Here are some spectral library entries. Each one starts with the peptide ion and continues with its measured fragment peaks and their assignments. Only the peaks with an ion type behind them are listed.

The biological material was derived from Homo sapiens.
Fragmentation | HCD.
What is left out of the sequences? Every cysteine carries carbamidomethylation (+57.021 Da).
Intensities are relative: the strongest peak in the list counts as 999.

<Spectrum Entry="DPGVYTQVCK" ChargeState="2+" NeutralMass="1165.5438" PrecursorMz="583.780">
<mz>129.102 130.086 133.043 136.075 147.112 155.081 157.096 185.092 195.076 213.086 230.113 252.097 254.149 260.105 270.107 289.131 290.115 307.142 329.181 341.181 369.176 375.166 393.176 406.210 492.247 517.247 526.266 532.239 534.267 635.318 780.366 798.379 897.447 954.470</mz>
<intensity>234 35 72 112 130 131 33 508 43 591 24 224 120 21 999 44 27 471 22 385 190 40 107 226 42 35 88 30 131 271 72 811 102 234</intensity>
<ann>"y1-H2O" "y1-NH3" "imm C(cam)" "imm Y" "y1" "int PG" "int GV" "a2" "b2-H2O" "b2" "int TQ" "b3-H2O" "int PGV" "int VC" "b3" "y2-H2O" "y2-NH3" "y2" "int TQV" "a4" "b4" "int YTQ-H2O" "int YTQ" "y3" "int VYTQ" "y4-NH3" "y9²⁺" "b5" "y4" "y5" "y6-H2O" "y6" "y7" "y8"</ann>
</Spectrum>
Certainty: 99%

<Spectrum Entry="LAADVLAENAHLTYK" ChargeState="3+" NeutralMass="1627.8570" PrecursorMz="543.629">
<mz>110.072 115.087 129.103 130.087 136.076 143.082 147.113 157.134 159.077 185.129 185.164 187.072 187.108 213.161 215.103 256.167 258.110 286.141 310.177 328.187 357.178 371.194 399.225 411.226 423.728 442.269 470.263 479.244 488.248 515.263 523.768 524.312 580.312 629.842 661.371 687.360 713.867 722.876 732.404 749.398 758.396 758.901 829.416 846.449 957.475 975.493 1028.521 1029.509 1046.529 1142.598 1159.610</mz>
<intensity>107 30 110 80 155 32 193 999 148 918 116 217 211 99 155 70 374 444 141 127 183 120 136 219 28 90 142 53 52 28 279 98 351 133 175 85 87 236 131 52 99 104 29 307 69 464 59 55 765 28 330</intensity>
<ann>"imm H" "int AA-CO" "y1-H2O" "y1-NH3" "imm Y" "int AA" "y1" "a2" "int AD-CO" "b2" "int VL-CO" "int AD" "int DV-CO" "int VL" "int DV" "b3" "int AAD" "int ADV" "y2" "int DVL" "int AADV" "b4" "int ADVL" "y3" "y7²⁺" "a5" "b5" "y8-H2O²⁺" "y8²⁺" "int HLTY" "y9²⁺" "y4" "y10²⁺" "y11²⁺" "y5" "y12²⁺" "y13-H2O²⁺" "y13²⁺" "y6" "y14-H2O²⁺" "y14²⁺" "y14²⁺+i" "y7-NH3" "y7" "y8-H2O" "y8" "y9-H2O" "y9-NH3" "y9" "y10-NH3" "y10"</ann>
</Spectrum>
Certainty: 99%

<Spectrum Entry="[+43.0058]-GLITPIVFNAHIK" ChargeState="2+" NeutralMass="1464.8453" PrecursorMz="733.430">
<mz>120.081 129.102 130.086 147.112 186.124 214.118 260.197 299.207 310.211 322.185 327.201 328.222 397.255 428.252 468.287 519.807 570.329 582.340 729.400 811.456 828.467 1038.607 1139.657</mz>
<intensity>872 457 240 335 75 558 78 216 79 55 488 64 68 275 48 241 81 72 267 47 320 999 295</intensity>
<ann>"imm F" "y1-H2O" "y1-NH3" "y1" "a2" "b2" "y2" "a3" "int PIV" "int AHI" "b3" "int LIT" "y3" "b4" "y4" "y9²⁺" "y10²⁺" "y5" "y6" "y7-NH3" "y7" "y9" "y10"</ann>
</Spectrum>
Certainty: 99%

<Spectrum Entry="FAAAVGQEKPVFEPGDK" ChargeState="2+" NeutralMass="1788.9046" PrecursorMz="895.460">
<mz>101.071 120.081 129.102 130.086 143.081 147.113 158.092 186.087 191.118 197.126 214.118 219.113 240.133 242.150 258.145 262.139 270.107 290.149 299.171 313.186 315.130 319.160 333.192 361.187 398.204 416.213 460.258 517.279 545.246 665.835 692.312 715.366 750.877 786.398 888.446 1016.538 1145.569 1330.659</mz>
<intensity>137 373 393 75 42 325 54 54 56 34 46 229 55 59 192 58 158 495 53 60 66 51 70 331 69 999 49 48 41 59 57 143 58 64 311 137 80 312</intensity>
<ann>"imm Q" "imm F" "y1-H2O" "y1-NH3" "int AA" "y1" "int GQ-CO" "int GQ" "a2" "int PV" "int AAA" "b2" "int EK-H2O" "int AAV" "int EK" "y2" "int PGD" "b3" "int AAVG" "int AAAV" "int GQE" "y3" "a4" "b4" "y4-H2O" "y4" "b5" "b6" "y5" "y12²⁺" "y6" "y13²⁺" "y14²⁺" "y15²⁺" "y8" "y9" "y10" "y12"</ann>
</Spectrum>
Certainty: 99%